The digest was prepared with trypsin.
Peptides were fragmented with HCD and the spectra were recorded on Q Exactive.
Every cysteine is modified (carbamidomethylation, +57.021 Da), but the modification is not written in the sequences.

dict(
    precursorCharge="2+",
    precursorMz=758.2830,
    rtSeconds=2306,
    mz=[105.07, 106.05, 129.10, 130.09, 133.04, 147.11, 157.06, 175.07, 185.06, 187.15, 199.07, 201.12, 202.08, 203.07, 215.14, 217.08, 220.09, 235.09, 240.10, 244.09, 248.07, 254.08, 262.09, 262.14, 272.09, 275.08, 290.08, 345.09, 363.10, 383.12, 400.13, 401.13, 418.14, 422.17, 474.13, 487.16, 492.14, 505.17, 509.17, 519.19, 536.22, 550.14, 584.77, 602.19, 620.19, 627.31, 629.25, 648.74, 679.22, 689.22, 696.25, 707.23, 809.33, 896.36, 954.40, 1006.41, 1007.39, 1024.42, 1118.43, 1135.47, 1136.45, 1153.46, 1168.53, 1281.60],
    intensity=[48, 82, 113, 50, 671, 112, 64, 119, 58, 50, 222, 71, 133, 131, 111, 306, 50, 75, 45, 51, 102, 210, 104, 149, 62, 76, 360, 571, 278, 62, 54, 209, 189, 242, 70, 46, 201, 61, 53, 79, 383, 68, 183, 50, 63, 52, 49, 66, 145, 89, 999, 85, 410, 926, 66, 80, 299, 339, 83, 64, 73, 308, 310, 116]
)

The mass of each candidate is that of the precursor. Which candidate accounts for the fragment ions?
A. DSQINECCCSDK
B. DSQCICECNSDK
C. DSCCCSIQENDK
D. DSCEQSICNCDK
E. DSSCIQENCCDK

The answer is DSCEQSICNCDK, option D.

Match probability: 99%
Identified fragments: 696.25 = y5; 896.36 = y7; 133.04 = imm(C(cam)); 345.09 = b3-H2O; 809.33 = y6; 536.22 = y4; 290.08 = int. CE; 1024.42 = y8; 1153.46 = y9; 1007.39 = y8-NH3; 363.10 = b3; 422.17 = y3; 492.14 = b4; 418.14 = int. CEQ; 262.14 = y2; 679.22 = y5-NH3; 203.07 = b2; 175.07 = a2; 129.10 = y1-H2O; 147.11 = y1; 262.09 = int. CE-CO; 248.07 = int. SC; 689.22 = b6-H2O; 707.23 = b6; 1006.41 = y8-H2O; 519.19 = y4-NH3; 275.08 = int. CN; 201.12 = int. SI; 474.13 = b4-H2O; 550.14 = int. CNCD; 648.74 = y10-NH3++; 620.19 = b5; 505.17 = int. SCEQ; 185.06 = b2-H2O; 400.13 = int. CEQ-H2O; 602.19 = b5-H2O; 130.09 = y1-NH3